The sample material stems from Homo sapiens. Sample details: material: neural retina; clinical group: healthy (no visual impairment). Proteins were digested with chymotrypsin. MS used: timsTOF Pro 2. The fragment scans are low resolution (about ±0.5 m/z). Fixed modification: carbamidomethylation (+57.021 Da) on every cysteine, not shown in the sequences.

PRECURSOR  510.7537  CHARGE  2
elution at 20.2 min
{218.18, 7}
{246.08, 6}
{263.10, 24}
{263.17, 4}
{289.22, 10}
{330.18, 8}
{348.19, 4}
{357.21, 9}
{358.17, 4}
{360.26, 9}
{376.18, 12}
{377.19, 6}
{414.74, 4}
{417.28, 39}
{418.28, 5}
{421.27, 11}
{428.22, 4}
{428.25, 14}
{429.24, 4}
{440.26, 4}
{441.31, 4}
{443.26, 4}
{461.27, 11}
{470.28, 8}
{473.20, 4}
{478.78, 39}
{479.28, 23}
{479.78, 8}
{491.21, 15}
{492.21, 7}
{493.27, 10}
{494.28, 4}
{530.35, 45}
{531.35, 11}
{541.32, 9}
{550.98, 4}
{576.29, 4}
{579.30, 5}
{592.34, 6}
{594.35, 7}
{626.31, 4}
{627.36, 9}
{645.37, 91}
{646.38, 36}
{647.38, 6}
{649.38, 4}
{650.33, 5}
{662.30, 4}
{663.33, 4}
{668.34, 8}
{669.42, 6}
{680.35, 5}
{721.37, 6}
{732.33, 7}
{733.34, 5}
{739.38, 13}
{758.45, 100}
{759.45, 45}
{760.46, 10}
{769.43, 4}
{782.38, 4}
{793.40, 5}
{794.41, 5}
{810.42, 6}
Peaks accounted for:
* 218.18 = y2+
* 289.22 = y3+
* 360.26 = y4+
* 417.28 = y5+
* 530.35 = y6+
* 645.37 = y7+
* 758.45 = y8+
* 263.10 = b2+
* 376.18 = b3+
* 491.21 = b4+
* 732.33 = b7+
* 627.36 = y7-H2O+
* 473.20 = b4-H2O+
* 348.19 = a3+
* 576.29 = a5+
* 418.28 = y5+ M+1
* 531.35 = y6+ M+1
* 646.38 = y7+ M+1
* 759.45 = y8+ M+1
Hits: {"DM(ox)LDLGAAKA": "good"}
PTMs: oxidation on M2; Bond coverage: 7 of 9; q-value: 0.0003; Precursor neutral mass: 1019.493 Da; Peptide ends: one end was not made by the enzyme; Order not shown by the fragments: D1-M2, K9-A10